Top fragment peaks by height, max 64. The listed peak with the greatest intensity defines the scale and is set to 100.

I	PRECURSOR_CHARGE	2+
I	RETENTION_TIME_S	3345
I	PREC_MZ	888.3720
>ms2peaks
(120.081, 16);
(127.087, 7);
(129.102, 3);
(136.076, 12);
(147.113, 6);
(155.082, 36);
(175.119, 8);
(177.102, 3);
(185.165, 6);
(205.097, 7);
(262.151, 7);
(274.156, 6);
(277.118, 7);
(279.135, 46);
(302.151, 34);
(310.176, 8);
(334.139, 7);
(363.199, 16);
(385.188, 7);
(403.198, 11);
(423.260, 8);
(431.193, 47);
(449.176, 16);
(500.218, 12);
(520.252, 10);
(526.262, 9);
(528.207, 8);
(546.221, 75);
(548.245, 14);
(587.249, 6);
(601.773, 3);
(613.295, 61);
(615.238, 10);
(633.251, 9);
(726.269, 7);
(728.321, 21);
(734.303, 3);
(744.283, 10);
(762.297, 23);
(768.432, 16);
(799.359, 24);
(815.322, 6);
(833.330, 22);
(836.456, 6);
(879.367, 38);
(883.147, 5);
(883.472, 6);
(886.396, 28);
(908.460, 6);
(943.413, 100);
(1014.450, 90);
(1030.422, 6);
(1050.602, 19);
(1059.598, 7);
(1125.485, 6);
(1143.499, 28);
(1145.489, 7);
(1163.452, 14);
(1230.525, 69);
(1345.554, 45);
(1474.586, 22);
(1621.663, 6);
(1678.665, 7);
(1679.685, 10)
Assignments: 175.119 [y1 +R], 262.151 [y2 +S], 363.199 [y3 +T], 526.262 [y4 +Y], 613.295 [y5 +S], 728.321 [y6 +D], 799.359 [y7 +A], 886.396 [y8 +S], 943.413 [y9 +G], 1014.450 [y10 +A], 1143.499 [y11 +E], 1230.525 [y12 +S], 1345.554 [y13 +D], 1474.586 [y14 +E], 1621.663 [y15 +F], 155.082 [b2 +PG], 302.151 [b3 +F], 431.193 [b4 +E], 546.221 [b5 +D], 633.251 [b6 +S], 762.297 [b7 +E], 833.330 [b8 +A], 1163.452 [b12], 1125.485 [y11-H2O], 528.207 [b5-H2O], 615.238 [b6-H2O], 744.283 [b7-H2O], 815.322 [b8-H2O], 1030.422 [b11-H2O], 127.087 [a2], 274.156 [a3], 403.198 [a4], 734.303 [a7], 879.367 [precursor-H2O++], 177.102 [internal-GF-CO], 205.097 [internal-GF], 277.118 [internal-FE], 334.139 [internal-GFE], 120.081 [imm. F], 136.076 [imm. Y]
Best candidate: PGFEDSEAGSADSYTSR
Confidence: 99%
Mods: none; Error: +0.7 ppm; Protein match: Voltage-dependent L-type calcium channel subunit beta-3 (CACNB3, P54284); Position in protein: 8-24; Taxon: Homo sapiens; Observed mass: 1774.729 Da

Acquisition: Taxon: Homo sapiens. How were the ions fragmented? By HCD.